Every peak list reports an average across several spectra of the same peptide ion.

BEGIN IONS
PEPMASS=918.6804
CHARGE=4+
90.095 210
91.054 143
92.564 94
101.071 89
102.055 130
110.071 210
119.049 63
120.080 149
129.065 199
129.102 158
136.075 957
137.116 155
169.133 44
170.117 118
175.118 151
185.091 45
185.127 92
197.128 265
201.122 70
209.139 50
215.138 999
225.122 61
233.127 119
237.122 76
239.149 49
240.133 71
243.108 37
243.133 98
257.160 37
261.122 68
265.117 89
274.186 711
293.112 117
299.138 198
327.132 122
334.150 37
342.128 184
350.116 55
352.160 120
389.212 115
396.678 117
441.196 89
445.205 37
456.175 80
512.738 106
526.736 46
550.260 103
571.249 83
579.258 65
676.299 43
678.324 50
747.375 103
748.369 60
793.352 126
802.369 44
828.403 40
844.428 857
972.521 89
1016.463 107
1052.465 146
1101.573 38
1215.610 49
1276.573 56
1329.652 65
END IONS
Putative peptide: EIPDEVHVDPYLCTYYYEINN[Deamidated]QKPPFNDVR (0.80); EIPDEVHVDPYLCTYYYEIN[Deamidated]NQKPPFNDVR (0.05)
These differ only in where the modification sits.
From protein: Periplasmic oligopeptide-binding protein OppA (oppA, P23843)
Ions assigned under the best match:
101.071 → imm Q
102.055 → a1
110.071 → imm H
120.080 → imm F
136.075 → imm Y
175.118 → y1
215.138 → a2
225.122 → b2-H2O
233.127 → int PY-CO
237.122 → int TY-CO
243.133 → b2
257.160 → y2-NH3
261.122 → int PY
265.117 → int TY
274.186 → y2
293.112 → int YE
299.138 → int YY-CO
327.132 → int YY
342.128 → int PDE
352.160 → int HVD
389.212 → y3
441.196 → int PDEV
456.175 → int YYE
571.249 → int PPFND
747.375 → y6
748.369 → y6 13C
802.369 → b7-H2O
844.428 → y7
972.521 → y8
1016.463 → b9-H2O
1215.610 → y10
1276.573 → b11-H2O
1329.652 → y11

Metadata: This sample is of Escherichia coli origin. These are HCD spectra.